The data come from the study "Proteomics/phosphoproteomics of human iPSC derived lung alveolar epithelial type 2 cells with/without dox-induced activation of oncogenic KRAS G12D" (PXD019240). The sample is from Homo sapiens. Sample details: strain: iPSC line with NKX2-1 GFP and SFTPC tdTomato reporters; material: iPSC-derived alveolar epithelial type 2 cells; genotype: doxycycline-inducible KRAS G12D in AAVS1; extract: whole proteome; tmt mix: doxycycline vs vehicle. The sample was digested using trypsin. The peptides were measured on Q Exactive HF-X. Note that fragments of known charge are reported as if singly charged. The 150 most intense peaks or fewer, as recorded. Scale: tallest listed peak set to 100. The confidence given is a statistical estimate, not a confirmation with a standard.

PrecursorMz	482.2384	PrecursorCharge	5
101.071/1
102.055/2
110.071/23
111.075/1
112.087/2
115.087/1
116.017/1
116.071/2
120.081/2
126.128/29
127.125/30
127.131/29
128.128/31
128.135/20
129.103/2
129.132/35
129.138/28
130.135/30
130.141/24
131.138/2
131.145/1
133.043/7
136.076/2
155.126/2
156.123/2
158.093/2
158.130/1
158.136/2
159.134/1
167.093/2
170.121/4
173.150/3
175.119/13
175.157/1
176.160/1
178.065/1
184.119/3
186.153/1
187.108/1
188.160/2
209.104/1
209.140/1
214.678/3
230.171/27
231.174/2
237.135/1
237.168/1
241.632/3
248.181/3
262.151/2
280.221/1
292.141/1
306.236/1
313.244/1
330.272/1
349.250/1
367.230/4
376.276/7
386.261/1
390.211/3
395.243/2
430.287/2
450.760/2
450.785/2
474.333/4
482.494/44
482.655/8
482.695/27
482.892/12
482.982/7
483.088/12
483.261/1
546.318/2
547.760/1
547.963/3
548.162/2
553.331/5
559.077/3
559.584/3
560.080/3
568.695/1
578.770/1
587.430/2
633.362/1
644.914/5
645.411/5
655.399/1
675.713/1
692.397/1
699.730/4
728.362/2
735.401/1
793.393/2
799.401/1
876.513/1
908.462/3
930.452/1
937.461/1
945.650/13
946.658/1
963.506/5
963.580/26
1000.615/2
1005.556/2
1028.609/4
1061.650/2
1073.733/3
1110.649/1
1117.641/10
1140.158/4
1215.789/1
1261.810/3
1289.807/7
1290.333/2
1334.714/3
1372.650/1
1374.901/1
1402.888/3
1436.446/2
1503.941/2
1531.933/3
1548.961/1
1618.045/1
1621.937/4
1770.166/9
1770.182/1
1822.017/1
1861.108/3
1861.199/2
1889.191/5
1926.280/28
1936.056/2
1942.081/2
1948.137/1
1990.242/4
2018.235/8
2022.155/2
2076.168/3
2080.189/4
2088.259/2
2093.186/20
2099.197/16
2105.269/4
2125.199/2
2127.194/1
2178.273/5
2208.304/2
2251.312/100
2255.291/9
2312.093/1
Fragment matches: y1 (376.276), y2++ (237.168), y3 (633.362), y4 (793.393), y5 (930.452), y9 (1372.650), b1 (367.230), b1++ (184.119), b2++ (241.632), b4 (728.362), b5 (799.401), b5-CH4SO (735.401), a3 (553.331), immonium H (110.071), immonium F (120.081), immonium C(cam) (133.043), tag ion (230.171), tag reporter (126.128), tag reporter (127.125), tag reporter (127.131), tag reporter (128.128), tag reporter (128.135), tag reporter (129.132), tag reporter (129.138), tag reporter (130.135), tag reporter (130.141), tag reporter (131.138), tag reporter (131.145), immonium H M+1 (111.075), tag ion M+1 (231.174)
Best candidate: [TMT6plex]-HDVM[Oxidation]AHVHTFGHC[Carbamidomethyl]C[Carbamidomethyl]PK[TMT6plex]
Confidence: 90%
Alternatives: none
Elemental formula: C98[13C]8H161N29[15N]2O27S3; Theoretical neutral mass: 2406.1549 Da; Mass error: +0.3 ppm; Intensity explained: 38%; Cleavages seen: 10 of 15; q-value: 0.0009; From protein: Adenylosuccinate lyase (ADSL, P30566); Organism: Homo sapiens; Precursor neutral mass: 2406.156 Da; Order not fixed by the main ion series: V3-M4, H6-V7, H8-G11